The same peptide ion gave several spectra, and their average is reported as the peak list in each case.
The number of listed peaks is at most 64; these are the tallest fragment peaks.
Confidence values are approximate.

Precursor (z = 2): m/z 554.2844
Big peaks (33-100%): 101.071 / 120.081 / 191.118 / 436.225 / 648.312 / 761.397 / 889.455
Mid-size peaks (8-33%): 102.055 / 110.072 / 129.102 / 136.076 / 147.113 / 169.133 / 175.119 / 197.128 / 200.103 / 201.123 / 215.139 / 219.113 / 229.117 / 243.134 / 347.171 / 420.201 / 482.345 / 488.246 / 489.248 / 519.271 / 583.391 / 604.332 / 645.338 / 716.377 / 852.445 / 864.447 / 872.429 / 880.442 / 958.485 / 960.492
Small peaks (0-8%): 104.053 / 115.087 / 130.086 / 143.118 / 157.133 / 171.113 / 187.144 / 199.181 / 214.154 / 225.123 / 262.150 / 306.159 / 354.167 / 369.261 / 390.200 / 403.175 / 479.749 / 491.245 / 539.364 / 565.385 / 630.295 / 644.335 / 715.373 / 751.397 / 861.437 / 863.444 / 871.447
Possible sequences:
1. FAQIEVNMR, 99%
Molecular formula: C48H78N14O14S | Calculated mass: 1106.5543 Da | Cleavages seen: 8 of 8 | Order not fixed by the main ion series: none
Interpreted peaks:
| m/z | ion |
|---|---|
| 120.081 | imm(F) |
| 761.397 | y6 |
| 648.312 | y5 |
| 101.071 | imm(Q) |
| 191.118 | a2 |
| 889.455 | y7 |
| 436.225 | y7-H2O^2 |
| 519.271 | y4 |
| 219.113 | b2 |
| 347.171 | b3 |
| 175.119 | y1 |
| 872.429 | y7-NH3 |
| 420.201 | y3 |
| 215.139 | internal-IE-CO |
| 201.123 | internal-EV-CO |
| 960.492 | y8 |
| 200.103 | internal-AQ |
| 229.117 | internal-EV |
| 243.134 | internal-IE |
| 102.055 | imm(E) |
| 225.123 | internal-IE-H2O |
| 104.053 | imm(M) |
| 871.447 | y7-H2O |
| 306.159 | y2 |
| 403.175 | y3-NH3 |

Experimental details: Sample from Escherichia coli. Note that fragmentation was by HCD.